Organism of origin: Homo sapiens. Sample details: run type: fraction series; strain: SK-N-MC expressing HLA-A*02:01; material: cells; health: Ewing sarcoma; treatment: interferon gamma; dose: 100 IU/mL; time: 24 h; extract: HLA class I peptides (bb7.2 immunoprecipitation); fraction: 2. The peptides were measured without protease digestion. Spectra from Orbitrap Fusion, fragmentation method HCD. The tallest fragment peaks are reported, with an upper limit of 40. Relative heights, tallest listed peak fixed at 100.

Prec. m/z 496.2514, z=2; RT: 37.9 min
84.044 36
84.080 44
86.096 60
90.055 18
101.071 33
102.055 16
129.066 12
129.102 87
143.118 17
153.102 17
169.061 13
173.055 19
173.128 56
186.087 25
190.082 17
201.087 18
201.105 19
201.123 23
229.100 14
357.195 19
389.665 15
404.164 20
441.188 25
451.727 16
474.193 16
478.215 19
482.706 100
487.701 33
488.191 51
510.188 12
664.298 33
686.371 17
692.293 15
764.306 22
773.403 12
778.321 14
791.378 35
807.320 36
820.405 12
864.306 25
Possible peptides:
#1 SLDKEISEA (prob. 0.70)
#2 KLEDSLSEA (prob. 0.10)
#3 something else (prob. 0.20)
Matched peaks for the first candidate:
mz,ion
86.096,L/I immonium
173.128,a2
84.080,K-NH3 immonium
84.044,E-H2O immonium
791.378,y7
201.123,b2
201.087,y2-H2O
90.055,y1
686.371,b6
451.727,b8++
102.055,E immonium
773.403,b7